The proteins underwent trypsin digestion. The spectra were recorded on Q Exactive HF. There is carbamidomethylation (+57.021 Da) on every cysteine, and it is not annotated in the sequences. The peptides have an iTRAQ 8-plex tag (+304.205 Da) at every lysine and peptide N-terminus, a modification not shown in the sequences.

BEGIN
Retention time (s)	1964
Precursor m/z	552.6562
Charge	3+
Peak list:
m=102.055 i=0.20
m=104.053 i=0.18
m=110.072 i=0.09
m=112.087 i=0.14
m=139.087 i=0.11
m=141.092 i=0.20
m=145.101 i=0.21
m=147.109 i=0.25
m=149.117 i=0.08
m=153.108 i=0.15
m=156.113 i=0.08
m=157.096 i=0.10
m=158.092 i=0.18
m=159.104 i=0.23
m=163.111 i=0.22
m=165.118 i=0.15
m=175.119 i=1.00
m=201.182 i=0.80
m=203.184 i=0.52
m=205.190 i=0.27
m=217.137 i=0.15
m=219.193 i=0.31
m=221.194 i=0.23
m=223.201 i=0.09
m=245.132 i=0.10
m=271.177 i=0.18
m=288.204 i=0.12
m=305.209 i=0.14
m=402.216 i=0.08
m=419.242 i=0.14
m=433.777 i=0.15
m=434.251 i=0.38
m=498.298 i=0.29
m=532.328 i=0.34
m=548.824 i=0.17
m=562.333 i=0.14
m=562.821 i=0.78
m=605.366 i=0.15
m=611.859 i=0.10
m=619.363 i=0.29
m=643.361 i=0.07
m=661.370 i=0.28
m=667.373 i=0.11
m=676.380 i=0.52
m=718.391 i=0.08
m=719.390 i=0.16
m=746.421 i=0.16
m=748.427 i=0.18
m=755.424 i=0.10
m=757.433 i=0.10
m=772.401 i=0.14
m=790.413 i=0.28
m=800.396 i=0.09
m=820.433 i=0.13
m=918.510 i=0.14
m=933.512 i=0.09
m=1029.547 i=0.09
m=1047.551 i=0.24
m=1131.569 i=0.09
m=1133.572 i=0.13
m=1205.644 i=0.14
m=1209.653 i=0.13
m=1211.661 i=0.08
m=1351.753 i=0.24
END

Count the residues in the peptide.
The peptide has 8 residues.

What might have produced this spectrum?
EKEELMLR
How sure: near certain
Competing matches: none close

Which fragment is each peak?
{"y1": 175.119, "b4 2+": 562.821, "b6-NH3 2+": 676.380, "b1": 434.251, "y4": 532.328, "b5 2+": 619.363, "b3 2+": 498.298, "y5": 661.370, "y6": 790.413, "b6-NH3": 1351.753, "imm. E": 102.055, "imm. M": 104.053, "y1-NH3": 158.092, "y2-NH3": 271.177, "b2 2+": 433.777, "int LM-CO": 217.137, "y3": 419.242, "y6-H2O": 772.401, "imm. R-NH3": 112.087, "y2": 288.204, "y7 2+": 611.859, "int LM": 245.132, "y3-NH3": 402.216, "y5-H2O": 643.361}

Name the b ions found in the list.
b1, b2, b3, b4 and b5.

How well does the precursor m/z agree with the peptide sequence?
Against the calculated m/z of 552.6585, the error is -4.2 ppm.